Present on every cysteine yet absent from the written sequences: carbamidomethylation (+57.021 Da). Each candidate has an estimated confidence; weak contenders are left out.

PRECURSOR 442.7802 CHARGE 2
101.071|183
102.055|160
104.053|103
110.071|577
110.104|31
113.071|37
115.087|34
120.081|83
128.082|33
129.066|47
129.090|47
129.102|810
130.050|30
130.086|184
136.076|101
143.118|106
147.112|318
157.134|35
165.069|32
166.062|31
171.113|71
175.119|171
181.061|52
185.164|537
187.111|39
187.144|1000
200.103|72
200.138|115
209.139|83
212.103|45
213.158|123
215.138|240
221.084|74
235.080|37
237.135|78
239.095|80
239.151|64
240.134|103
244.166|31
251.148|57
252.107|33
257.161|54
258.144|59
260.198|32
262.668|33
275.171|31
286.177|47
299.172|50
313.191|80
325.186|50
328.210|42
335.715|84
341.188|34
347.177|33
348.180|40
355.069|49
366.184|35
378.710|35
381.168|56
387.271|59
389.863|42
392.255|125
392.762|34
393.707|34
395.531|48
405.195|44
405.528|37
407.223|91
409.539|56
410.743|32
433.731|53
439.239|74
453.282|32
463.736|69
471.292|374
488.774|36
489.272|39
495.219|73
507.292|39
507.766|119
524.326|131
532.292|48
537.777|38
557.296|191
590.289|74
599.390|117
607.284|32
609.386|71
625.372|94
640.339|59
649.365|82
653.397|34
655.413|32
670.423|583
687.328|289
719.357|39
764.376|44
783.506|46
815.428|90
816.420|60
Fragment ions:
ion	m/z
y1-18	129.102
y1-17	130.086
y1	147.112
a2	187.144
b2	215.138
y2	260.198
b3	286.177
b6^2+	313.191
PNI internal	325.186
y6^2+	335.715
y7^2+	392.255
y4-18	453.282
y4	471.292
y5	599.390
b6	625.372
y6-17	653.397
y6	670.423
y7	783.506
Ranked matches:
- TLAKPNIK (almost certain)
Formula: C40H73N11O11
Precursor error: -3.7 ppm
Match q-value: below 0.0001
Observed mass: 883.546 Da
Order not fixed by the main ion series: P5-N6

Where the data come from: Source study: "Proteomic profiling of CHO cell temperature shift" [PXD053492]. Source species: Cricetulus griseus. The enzyme used for digestion was trypsin. Acquisition details: instrument Orbitrap Eclipse, fragmentation HCD.